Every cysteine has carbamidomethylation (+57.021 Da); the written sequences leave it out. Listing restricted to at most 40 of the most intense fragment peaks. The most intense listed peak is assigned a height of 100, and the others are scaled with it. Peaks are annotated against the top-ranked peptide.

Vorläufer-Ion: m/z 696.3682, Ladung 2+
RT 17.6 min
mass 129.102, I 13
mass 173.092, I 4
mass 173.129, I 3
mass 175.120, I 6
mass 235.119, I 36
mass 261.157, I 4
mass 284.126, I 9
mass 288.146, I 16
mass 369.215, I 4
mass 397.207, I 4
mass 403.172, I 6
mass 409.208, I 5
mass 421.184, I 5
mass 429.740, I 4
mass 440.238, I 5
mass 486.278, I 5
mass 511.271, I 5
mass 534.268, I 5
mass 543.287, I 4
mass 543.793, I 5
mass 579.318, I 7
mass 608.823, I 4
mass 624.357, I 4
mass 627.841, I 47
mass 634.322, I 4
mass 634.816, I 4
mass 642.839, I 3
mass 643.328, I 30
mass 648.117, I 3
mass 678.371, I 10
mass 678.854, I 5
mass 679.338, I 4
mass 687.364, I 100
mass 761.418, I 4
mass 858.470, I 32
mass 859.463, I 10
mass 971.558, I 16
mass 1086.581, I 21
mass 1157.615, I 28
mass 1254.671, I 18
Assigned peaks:
687.364: parent-H2O^2+
627.841: y11^2+
235.119: b2
858.470: y7
1157.615: y10
1086.581: y9
1254.671: y11
971.558: y8
288.146: b3-H2O
284.126: int PAD
579.318: y10^2+
403.172: b4-H2O
175.120: y1
534.268: b5
543.793: y9^2+
511.271: y4
486.278: y8^2+
440.238: y3
421.184: b4
397.207: int PADL
429.740: y7^2+
761.418: y6
624.357: y5
Rank 1: HPADLPHLAHQR
Assignment confidence: 99%
Mods: none
Mass error: +0.0 ppm
Share of listed intensity explained: 77%
Backbone bonds with an ion: 10 of 11
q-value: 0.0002

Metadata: Cleaved with trypsin. Fragmentation was carried out by HCD, with LTQ Orbitrap Elite as the instrument.